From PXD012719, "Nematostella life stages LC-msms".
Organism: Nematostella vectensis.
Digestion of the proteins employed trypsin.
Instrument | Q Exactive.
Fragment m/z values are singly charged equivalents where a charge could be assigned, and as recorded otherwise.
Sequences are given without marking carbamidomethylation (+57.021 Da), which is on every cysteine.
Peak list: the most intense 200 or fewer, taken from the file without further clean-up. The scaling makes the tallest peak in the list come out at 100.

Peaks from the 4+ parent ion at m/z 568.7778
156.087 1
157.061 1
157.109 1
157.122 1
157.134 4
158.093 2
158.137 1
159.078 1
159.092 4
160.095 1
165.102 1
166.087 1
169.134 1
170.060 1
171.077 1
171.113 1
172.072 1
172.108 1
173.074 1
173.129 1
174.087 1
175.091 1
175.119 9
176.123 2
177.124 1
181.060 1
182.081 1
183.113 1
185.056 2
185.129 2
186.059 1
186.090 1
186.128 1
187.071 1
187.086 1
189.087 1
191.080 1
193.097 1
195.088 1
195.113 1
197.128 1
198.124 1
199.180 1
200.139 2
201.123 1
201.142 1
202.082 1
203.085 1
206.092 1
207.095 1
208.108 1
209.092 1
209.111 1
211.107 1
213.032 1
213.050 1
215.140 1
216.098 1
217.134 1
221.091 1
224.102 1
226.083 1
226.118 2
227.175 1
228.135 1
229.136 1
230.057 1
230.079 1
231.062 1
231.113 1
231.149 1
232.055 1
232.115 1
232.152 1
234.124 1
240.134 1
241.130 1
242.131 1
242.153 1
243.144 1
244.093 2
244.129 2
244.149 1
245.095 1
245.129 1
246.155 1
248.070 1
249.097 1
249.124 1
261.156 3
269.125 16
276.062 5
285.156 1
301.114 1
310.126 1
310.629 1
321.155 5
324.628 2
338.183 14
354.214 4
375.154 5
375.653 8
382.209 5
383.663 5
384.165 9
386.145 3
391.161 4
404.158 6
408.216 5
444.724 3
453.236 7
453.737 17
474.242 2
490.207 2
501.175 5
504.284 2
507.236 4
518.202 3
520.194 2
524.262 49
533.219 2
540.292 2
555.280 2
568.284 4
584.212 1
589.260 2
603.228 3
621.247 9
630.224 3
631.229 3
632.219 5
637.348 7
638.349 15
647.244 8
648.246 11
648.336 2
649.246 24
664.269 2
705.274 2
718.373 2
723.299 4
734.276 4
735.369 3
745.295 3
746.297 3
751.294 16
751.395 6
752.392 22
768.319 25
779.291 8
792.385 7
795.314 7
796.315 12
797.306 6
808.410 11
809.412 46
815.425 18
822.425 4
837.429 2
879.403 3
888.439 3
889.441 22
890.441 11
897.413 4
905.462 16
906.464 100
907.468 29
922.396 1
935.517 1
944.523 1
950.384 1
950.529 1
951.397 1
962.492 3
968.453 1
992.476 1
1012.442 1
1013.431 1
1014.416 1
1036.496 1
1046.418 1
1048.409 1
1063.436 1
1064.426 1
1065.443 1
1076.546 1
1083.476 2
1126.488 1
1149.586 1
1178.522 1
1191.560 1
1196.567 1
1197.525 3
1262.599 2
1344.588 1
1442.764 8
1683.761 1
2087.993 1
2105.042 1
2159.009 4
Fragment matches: y2 = 261.156 | y4 = 504.284 | y6 = 718.373 | y6³⁺ = 240.134 | y7 = 815.425 | y7²⁺ = 408.216 | y8 = 962.492 | y9 = 1076.546 | y10 = 1191.560 | y11 = 1262.599 | y18 = 2087.993 | y19 = 2159.009 | b2 = 185.129 | b8 = 897.413 | b11 = 1196.567 | y2-H2O = 243.144 | y2-NH3 = 244.129 | b8-H2O = 879.403 | b9-H2O = 992.476 | a2 = 157.134 | a2 M+1 = 158.137 | y2-H2O M+1 = 244.149 | y2-NH3 M+1 = 245.129
Peptide candidates:
* IALEHMDSIADNFPVDKDNK, 90%
Monoisotopic mass: 2271.0841 Da
Intensity explained: 7%
Cleavages seen: 11 of 19
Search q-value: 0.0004
Protein's organism: Nematostella vectensis
Neutral mass: 2271.082 Da